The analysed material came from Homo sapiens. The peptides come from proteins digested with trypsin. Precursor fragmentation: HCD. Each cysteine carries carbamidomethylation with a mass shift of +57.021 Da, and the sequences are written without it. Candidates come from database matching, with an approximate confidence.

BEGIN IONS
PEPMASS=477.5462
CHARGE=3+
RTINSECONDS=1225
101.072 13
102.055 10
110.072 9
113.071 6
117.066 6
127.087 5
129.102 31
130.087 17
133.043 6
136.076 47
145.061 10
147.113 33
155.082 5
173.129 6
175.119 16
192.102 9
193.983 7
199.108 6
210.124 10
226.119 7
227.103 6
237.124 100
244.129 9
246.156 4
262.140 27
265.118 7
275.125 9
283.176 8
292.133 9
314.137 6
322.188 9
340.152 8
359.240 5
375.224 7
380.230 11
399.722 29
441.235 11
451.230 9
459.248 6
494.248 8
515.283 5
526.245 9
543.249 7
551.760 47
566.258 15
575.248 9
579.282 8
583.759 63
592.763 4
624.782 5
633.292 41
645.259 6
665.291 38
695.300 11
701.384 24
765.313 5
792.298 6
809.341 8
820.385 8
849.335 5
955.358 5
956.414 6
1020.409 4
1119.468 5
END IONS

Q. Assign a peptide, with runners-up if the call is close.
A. TYDRDNSGM(ox)IDK
Confidence: 0.99

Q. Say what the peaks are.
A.
* 147.11 = y1 +K
* 262.14 = y2 +D
* 375.22 = y3 +I
* 579.28 = y5 +GM(ox)
* 526.25 = y9 2+
* 583.76 = y10 2+ +D
* 665.29 = y11 2+ +Y
* 265.12 = b2 +TY
* 765.31 = b6
* 129.10 = y1-H2O
* 130.09 = y1-NH3
* 244.13 = y2-H2O
* 515.28 = y5-CH4SO
* 494.25 = y9-CH4SO 2+
* 551.76 = y10-CH4SO 2+
* 575.25 = y10-NH3 2+
* 633.29 = y11-CH4SO 2+
* 237.12 = a2
* 117.07 = SG-CO internal
* 145.06 = SG internal
* 136.08 = Y immonium

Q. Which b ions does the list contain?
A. b2 and b6.

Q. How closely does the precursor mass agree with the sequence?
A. The error is +1.7 ppm relative to the theoretical m/z of 477.5454.

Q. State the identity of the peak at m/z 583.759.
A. m/z 583.759, ion y10 2+, the last 10 residues (DRDNSGMIDK), charge 2+.